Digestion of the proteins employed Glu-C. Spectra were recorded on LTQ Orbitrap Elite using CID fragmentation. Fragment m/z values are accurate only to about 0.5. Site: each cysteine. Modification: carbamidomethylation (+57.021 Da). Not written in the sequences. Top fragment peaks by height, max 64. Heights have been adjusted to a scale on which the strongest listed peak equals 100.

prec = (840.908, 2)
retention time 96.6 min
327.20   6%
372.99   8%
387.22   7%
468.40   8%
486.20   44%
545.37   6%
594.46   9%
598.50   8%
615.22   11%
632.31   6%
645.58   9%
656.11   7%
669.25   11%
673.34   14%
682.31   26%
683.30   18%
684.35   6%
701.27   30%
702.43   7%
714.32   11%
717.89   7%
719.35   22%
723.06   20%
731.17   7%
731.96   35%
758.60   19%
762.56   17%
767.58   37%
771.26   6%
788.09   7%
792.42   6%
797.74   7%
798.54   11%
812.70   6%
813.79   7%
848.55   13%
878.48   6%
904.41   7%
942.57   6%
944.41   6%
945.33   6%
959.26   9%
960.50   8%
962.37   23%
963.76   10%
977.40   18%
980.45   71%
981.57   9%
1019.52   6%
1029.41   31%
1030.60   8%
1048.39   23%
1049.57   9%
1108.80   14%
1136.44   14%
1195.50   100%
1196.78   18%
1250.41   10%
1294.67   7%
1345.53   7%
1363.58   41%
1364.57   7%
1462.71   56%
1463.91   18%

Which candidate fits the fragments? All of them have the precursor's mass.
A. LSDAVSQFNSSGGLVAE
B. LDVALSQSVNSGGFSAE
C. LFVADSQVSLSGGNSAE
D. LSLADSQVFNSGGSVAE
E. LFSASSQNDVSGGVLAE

Final answer: A, LSDAVSQFNSSGGLVAE. Matched b and y ions stand at 17 for A, 1 for B, 3 for C, 2 for D and 8 for E.

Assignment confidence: confident
Peaks accounted for:
  1195.50 y12
  980.45 y10
  1462.71 b15
  486.20 b5
  1363.58 b14
  701.27 b7
  962.37 b9
  719.35 y8
  1463.91 b15 iso1
  1136.44 b11
  673.34 a7
  615.22 y7-NH3
  1250.41 b13
  981.57 y10 iso1
  387.22 b4
  1364.57 b14 iso1
  1345.53 b14-H2O
  702.43 b7 iso1
  1294.67 y13
  632.31 y7
  944.41 b9-H2O